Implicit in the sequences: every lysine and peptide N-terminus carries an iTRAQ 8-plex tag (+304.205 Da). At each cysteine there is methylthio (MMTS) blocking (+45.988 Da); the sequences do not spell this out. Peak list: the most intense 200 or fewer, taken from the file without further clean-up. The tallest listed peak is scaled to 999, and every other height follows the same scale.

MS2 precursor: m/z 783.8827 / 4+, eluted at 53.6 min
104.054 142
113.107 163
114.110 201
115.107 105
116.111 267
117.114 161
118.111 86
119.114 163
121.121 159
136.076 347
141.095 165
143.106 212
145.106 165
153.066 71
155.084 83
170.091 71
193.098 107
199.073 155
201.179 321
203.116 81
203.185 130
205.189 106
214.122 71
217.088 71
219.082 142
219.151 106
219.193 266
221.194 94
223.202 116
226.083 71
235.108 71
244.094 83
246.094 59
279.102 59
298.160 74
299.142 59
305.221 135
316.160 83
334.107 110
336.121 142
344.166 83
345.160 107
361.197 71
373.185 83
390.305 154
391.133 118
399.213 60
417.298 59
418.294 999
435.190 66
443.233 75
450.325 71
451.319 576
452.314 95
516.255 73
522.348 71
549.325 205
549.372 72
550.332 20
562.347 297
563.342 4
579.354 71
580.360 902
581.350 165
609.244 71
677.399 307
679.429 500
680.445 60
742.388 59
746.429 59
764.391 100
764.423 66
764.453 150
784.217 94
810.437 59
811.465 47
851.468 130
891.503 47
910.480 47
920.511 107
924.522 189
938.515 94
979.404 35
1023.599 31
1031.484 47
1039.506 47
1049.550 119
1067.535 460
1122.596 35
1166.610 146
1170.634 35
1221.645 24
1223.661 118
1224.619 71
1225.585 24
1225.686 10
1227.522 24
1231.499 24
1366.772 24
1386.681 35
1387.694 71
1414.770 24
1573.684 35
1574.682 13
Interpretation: IMQSSSEVGYDAM[Oxidation]AGDFVNMVEK (confidence 0.98)
Mods: oxidation on M13 | Calculated monoisotopic mass: 3131.5075 Da | Share of listed intensity explained: 55% | Bond coverage: 13 of 22 | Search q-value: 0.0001 | Taxon: Homo sapiens
Identified fragments: b1 at 418.294 | y2 at 580.360 | y1 at 451.319 | y3 at 679.429 | b7 at 1067.535 | immonium Y at 136.076 | b3 at 677.399 | y2-H2O at 562.347 | tag reporter at 116.111 | tag reporter at 114.110 | y5 at 924.522 | tag reporter at 119.114 | tag reporter at 113.107 | tag reporter at 117.114 | tag reporter at 121.121 | a1 at 390.305 | b8 at 1166.610 | immonium M at 104.054 | int(AM[Oxidation]) at 219.082 | int(GYD) at 336.121 | b5 at 851.468 | int(DAM[Oxidation]) at 334.107 | int(VNM) at 345.160 | tag reporter at 115.107 | tag reporter at 118.111 | int(AGD) at 244.094 | b4 at 764.423 | int(VGYD) at 435.190 | b4-H2O at 746.429 | y7 at 1170.634 | b10 at 1386.681 | y6 at 1023.599 | y2-NH3 at 563.342

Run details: Organism(s): Homo sapiens. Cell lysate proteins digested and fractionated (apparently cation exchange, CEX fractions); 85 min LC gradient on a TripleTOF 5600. The sample: strain: Calu-3; material: cells. The digesting enzyme was trypsin. Note that the instrument was TripleTOF 5600.